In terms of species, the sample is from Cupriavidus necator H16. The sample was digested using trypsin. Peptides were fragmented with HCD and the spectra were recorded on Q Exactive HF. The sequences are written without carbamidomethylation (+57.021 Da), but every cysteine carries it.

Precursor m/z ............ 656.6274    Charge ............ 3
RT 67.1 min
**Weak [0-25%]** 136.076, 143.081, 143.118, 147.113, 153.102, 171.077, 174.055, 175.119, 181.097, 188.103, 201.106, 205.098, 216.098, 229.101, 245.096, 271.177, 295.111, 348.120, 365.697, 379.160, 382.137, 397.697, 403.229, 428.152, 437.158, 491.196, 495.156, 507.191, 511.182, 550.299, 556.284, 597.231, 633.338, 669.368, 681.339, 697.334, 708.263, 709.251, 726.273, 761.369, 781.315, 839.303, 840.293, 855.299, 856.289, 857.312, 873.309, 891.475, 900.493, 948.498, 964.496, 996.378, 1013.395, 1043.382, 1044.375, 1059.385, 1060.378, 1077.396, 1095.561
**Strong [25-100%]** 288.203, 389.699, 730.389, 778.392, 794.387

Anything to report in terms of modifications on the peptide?
Yes, the peptide bears dioxidation on W4 and oxidation on M6.

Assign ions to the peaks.
  175.119 y1
  288.203 y2
  403.229 y3
  550.299 y4
  681.339 y5
  778.392 y6
  389.699 y6++
  891.475 y7
  948.498 y8
  1095.561 y9
  216.098 b2
  379.160 b3
  597.231 b4
  726.273 b5
  873.309 b6
  1077.396 b8
  271.177 y2-NH3
  761.369 y6-NH3
  708.263 b5-H2O
  709.251 b5-NH3
  855.299 b6-H2O
  856.289 b6-NH3
  1013.395 b8-CH4SO
  1059.385 b8-H2O
  1060.378 b8-NH3
  188.103 a2
  201.106 internal PM-CO
  205.098 internal FG
  229.101 internal PM
  295.111 internal M[Oxidation]F
  348.120 internal W[Dioxidation]E
  382.137 internal YW[Dioxidation]
  491.196 internal PMFD
  495.156 internal W[Dioxidation]EM[Oxidation]
  511.182 internal YW[Dioxidation]E
  136.076 Imm-Y

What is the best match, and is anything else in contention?
1. NTYW[Dioxidation]EM[Oxidation]FGLPMFDLR (90%)

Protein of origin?
Ribulose bisphosphate carboxylase small subunit, plasmid (cbbS, Q59102), residues 45 to 59; the same sequence is also encoded elsewhere (other genes: 1).

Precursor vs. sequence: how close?
The error is +0.5 ppm, given a calculated m/z of 656.6271.

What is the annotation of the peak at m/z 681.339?
That peak, m/z 681.339, is y5: the last 5 residues (MFDLR), charge 1+.

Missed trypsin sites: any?
It has none.